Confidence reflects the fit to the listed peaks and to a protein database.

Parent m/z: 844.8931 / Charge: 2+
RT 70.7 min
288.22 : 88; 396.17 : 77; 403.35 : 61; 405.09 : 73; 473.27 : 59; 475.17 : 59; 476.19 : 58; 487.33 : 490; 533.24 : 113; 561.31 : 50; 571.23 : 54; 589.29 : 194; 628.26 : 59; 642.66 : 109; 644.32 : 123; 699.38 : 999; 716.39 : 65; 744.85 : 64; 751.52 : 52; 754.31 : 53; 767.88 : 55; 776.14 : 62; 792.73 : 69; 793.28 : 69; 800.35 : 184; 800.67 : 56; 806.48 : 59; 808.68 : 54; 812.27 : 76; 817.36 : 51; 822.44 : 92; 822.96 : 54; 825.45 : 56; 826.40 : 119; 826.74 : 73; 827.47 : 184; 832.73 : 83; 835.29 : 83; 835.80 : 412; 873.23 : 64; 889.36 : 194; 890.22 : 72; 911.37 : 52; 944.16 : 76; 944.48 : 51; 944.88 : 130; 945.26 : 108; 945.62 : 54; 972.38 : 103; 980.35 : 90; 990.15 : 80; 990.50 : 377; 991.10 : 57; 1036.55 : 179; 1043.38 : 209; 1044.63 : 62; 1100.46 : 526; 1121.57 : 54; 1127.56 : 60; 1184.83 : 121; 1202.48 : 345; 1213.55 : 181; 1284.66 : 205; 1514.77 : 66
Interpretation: ADAFALGDQTPDPSQR
Confidence in the match: high
Chemical formula: C71H109N21O27
Calculated mass: 1687.7802 Da
Matched intensity: 61%
Cleavages seen: 9 of 15
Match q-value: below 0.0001
From protein: TOG domain-containing protein (AB1Y20_017393, A0AB34JNA8)
Species: Prymnesium parvum
Annotated peaks: 405.09 b4; 476.19 b5; 487.33 y4; 561.31 a6; 571.23 b6-H2O; 589.29 b6; 628.26 b7-H2O; 642.66 y12++; 699.38 y6; 716.39 y13++; 800.35 y7; 835.80 prec-H2O++; 889.36 b9; 890.22 b9 iso1; 911.37 y8-NH3; 972.38 b10-H2O; 990.50 b10; 1043.38 y9; 1100.46 y10; 1202.48 b12; 1213.55 y11; 1284.66 y12; 1514.77 b15

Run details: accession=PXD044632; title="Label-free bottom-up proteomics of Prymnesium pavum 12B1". Species of origin: Prymnesium parvum. Experimental condition: strain: 12B1; material: lyophilized cell pellet; extract: tryptic peptides (urea/SDS lysate). Peptides were generated by digestion with trypsin. Peptides were fragmented with CID and the spectra were recorded on Orbitrap Fusion. Fragment m/z values are accurate only to about 0.5.